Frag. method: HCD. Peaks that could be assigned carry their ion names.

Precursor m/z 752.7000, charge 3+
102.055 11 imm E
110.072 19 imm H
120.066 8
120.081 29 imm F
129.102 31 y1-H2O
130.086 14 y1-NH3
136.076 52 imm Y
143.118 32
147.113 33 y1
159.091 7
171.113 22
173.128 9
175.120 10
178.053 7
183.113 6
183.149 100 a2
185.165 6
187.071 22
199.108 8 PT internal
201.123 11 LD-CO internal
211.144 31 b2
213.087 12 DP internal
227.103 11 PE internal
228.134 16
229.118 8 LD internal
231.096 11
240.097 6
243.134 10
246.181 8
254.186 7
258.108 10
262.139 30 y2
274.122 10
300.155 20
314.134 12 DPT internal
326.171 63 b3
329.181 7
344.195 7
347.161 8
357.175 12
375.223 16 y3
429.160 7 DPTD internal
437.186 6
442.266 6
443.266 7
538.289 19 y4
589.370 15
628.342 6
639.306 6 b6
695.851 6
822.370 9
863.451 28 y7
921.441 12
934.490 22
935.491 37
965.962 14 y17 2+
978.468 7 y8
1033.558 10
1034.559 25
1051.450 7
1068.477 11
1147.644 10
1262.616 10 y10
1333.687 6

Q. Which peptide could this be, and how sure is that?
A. PLDPTDLNGAHFDPEVYLDK - 99%
Probable co-eluting peptide: GIGELVSEEPFVVK/2 at m/z 751.91, with 171.11: b2, 228.13: b3, 246.18: y2, 357.18: b4, 589.37: y5, 934.49: y8, 1033.56: y9